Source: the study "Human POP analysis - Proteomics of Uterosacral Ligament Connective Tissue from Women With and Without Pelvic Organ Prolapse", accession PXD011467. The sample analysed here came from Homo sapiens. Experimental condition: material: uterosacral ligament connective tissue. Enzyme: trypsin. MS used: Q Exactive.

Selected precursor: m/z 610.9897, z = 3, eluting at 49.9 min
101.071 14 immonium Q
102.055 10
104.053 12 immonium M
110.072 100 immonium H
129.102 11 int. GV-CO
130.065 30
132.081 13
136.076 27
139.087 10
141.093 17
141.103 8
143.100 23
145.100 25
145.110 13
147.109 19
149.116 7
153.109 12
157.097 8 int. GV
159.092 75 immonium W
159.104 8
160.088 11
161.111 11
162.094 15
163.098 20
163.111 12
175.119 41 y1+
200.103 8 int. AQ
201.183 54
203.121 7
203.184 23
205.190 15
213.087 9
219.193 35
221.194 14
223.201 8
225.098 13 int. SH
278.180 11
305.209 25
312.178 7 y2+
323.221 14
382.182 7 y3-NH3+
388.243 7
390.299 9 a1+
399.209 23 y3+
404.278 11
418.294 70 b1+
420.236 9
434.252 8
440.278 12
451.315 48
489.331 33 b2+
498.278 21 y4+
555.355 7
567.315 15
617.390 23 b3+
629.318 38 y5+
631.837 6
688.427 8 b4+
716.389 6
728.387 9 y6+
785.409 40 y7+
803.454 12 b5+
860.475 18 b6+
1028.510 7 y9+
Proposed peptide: [iTRAQ8plex]-LAQAN[Deamidated]GWGVMVSHR
Confidence in the match: high, 99%
Next best: none close
Modified residues: an iTRAQ 8-plex tag on the N-terminus and deamidation on N5
Monoisotopic mass: 1829.9513 Da
Error: -2.2 ppm
Explained intensity: 49%
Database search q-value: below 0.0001
From protein: Alpha-enolase (ENO1, P06733)
Protein's organism: Homo sapiens
Neutral mass: 1829.947 Da
Order not fixed by the main ion series: none